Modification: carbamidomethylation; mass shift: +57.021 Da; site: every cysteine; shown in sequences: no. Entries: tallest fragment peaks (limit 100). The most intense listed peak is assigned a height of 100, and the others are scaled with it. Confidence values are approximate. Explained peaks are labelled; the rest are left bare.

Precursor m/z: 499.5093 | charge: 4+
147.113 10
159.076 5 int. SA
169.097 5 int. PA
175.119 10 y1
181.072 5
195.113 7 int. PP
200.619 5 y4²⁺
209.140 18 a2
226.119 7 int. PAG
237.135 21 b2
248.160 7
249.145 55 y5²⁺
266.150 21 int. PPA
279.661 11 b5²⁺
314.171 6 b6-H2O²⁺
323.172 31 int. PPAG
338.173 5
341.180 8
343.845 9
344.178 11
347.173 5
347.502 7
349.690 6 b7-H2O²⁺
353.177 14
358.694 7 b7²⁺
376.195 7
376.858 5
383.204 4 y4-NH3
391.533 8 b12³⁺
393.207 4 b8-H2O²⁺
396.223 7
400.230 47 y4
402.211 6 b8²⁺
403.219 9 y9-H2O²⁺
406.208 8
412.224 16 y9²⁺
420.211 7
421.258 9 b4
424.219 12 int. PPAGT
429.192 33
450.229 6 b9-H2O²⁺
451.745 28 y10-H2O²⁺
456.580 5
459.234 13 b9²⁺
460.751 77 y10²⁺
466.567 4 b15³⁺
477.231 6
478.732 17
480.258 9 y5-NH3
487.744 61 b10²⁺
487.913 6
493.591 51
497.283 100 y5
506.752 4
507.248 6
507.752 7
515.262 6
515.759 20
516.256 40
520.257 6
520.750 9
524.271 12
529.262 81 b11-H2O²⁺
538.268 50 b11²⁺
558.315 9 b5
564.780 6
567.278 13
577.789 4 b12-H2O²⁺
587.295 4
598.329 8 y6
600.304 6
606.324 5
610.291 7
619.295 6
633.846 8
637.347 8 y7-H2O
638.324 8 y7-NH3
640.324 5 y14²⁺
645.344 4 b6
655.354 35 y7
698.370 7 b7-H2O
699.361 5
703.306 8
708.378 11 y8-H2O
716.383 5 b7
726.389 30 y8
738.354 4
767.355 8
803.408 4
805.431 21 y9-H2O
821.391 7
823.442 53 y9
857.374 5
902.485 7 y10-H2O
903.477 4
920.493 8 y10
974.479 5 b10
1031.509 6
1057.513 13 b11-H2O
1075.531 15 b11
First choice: HVALHSASNGTPPAGTPPGAR
Probability: 99%
Close rivals: -
Modified residues: none
Elemental formula: C85H135N29O27
Calculated mass: 1994.0082 Da
Mass error: -0.1 ppm
Source protein: Zinc finger and BTB domain-containing protein 20 (ZBTB20, Q9HC78)
Protein positions: 680-700
Neutral mass: 1994.008 Da
Order not shown by the fragments: H1-V2, A3-L4, P18-A20

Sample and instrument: Sample organism: Homo sapiens. Experimental condition: strain: U2OS; treatment: hydroxyurea; time: 24 h; extract: His10-SUMO-2 conjugate purification (denaturing). Digestion enzyme: trypsin. Fragmentation type: HCD.